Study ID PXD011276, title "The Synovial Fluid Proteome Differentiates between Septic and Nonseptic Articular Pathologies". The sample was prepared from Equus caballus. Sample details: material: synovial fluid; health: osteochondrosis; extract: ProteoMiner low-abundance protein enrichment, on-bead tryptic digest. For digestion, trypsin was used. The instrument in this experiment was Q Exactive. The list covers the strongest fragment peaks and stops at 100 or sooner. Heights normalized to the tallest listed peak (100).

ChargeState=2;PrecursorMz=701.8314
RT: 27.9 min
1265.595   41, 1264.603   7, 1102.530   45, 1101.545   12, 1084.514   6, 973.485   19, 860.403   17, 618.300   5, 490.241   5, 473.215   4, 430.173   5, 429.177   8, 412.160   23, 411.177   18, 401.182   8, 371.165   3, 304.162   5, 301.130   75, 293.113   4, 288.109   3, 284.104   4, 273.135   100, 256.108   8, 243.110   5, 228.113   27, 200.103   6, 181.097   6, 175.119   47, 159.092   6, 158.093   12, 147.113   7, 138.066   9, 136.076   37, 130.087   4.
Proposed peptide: HYQ(+0.98)INQQWER (prob. 98%)
Mods: deamidation on Q3 | Calculated monoisotopic mass: 1401.6426 Da | Error: +4.1 ppm | Backbone bonds with an ion: 8 of 9 | Protein match: Fibronectin (FN1, Q28377) | Residues: 58-67 | Protein's organism: Equus caballus
Assignments:
273.135,a2
301.130,b2
175.119,y1
1102.530,y8
1265.595,y9
136.076,Imm-Y
412.160,b3-H2O
973.485,y7
860.403,y6
158.093,y1-NH3
159.092,Imm-W
1084.514,y8-H2O
430.173,b3
304.162,y2
618.300,y4
490.241,y3
243.110,NQ internal
473.215,y3-NH3
293.113,YQ(+0.98) internal
371.165,NQQ internal